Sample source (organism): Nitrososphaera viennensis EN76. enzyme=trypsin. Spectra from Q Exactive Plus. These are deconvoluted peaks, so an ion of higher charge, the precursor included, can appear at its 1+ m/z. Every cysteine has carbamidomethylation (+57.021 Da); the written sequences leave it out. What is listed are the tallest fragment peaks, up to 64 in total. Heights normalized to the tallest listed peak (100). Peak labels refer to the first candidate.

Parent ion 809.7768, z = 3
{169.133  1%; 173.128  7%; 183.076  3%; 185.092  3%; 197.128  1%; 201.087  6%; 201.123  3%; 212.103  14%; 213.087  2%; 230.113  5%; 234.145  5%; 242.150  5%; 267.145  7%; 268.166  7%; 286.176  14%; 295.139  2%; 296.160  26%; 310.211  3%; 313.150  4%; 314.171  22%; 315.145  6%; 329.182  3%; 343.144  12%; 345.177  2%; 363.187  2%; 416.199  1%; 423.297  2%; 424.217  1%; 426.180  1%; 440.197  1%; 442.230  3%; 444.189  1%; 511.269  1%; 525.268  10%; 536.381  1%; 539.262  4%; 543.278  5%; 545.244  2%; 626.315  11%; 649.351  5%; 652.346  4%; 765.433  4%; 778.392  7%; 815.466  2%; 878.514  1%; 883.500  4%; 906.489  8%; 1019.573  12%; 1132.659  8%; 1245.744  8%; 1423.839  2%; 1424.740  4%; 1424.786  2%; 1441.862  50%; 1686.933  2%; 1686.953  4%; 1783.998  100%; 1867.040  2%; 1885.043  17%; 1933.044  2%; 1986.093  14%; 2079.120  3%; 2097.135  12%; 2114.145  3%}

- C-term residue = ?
  K (lysine).

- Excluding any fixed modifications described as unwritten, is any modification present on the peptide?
  Yes. To be listed: acetylation on the N-terminus.

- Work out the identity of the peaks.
  y2 234.145
y3 363.187
y6 649.351
y7 778.392
y8 906.489
y9 1019.573
y10 1132.659
y11 1245.744
y13 1441.862
y15++ 815.466
y16 1686.953
y17 1783.998
y18 1885.043
y19 1986.093
y20 2114.145
b2 201.087
b3 314.171
b4 442.230
b5 543.278
y3-H2O 345.177
y13-H2O 1423.839
y17-H2O++ 883.500
y18-H2O 1867.040
y20-NH3 2097.135
b2-H2O 183.076
b3-H2O 296.160
b4-H2O 424.217
b5-H2O 525.268
b6-H2O 626.315
a3 286.176
int PV-CO 169.133
int SI-CO 173.128
int PV 197.128
int SI 201.123
int PGG 212.103
int QT 230.113
int IQ 242.150
int PVL 310.211
int TPGG 313.150
int SIQ 329.182
int PGGM 343.144
int PVLI 423.297
int PGGMP 440.197
int PVLIL 536.381
int PGGMPV 539.262

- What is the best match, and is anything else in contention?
  - [+42.0106]-ASIQTTPGGMPVLILKEGTKESK | almost certain

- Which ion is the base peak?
  The ion at m/z 1783.998 is y17, corresponding to the last 17 residues (PGGMPVLILKEGTKESK), charge 1+.

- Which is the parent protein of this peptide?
  Archaeal thermosome (ths5, A0A060HJE7), residues 2 to 24.

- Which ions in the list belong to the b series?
  b2, b3, b4 and b5.

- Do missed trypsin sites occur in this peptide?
  The count is 2, after K16 and K20.